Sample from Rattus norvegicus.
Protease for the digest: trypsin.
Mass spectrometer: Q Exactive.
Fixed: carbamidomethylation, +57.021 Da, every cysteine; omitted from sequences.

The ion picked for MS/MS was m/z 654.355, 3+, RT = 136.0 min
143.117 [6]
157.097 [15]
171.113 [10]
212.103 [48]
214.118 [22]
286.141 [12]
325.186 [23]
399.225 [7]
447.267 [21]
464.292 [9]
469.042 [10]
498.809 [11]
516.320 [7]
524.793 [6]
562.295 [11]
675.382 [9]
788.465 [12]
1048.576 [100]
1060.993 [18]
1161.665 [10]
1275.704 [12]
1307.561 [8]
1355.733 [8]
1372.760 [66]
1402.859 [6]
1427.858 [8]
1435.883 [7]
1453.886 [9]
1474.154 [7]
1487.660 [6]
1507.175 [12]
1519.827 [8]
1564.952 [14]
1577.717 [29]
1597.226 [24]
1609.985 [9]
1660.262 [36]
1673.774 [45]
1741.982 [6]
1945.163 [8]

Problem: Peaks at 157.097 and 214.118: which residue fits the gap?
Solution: Peak-to-peak difference 57.021; matches glycine (G), residue mass 57.021.

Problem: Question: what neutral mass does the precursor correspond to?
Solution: 1960.043 Da, obtained as 3 × (m/z − 1.00728).

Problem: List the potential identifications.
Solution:
1. [Carbamyl]-LGLDFPNLPYLIDGSRK (confidence 0.85)
2. something unlisted (confidence 0.15)

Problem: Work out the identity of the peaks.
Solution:
447.27 → y_4
562.30 → y_5
675.38 → y_6
788.47 → y_7
1048.58 → y_9
524.79 → y_9²⁺
1161.67 → y_10
1275.70 → y_11
1372.76 → y_12
1519.83 → y_13
157.10 → b_1
214.12 → b_2
1355.73 → y_12-NH3
143.12 → internal GL-CO
171.11 → internal GL
212.10 → internal PN
286.14 → internal GLD
325.19 → internal PNL
399.23 → internal LIDG

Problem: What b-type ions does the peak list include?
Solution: b1 and b2.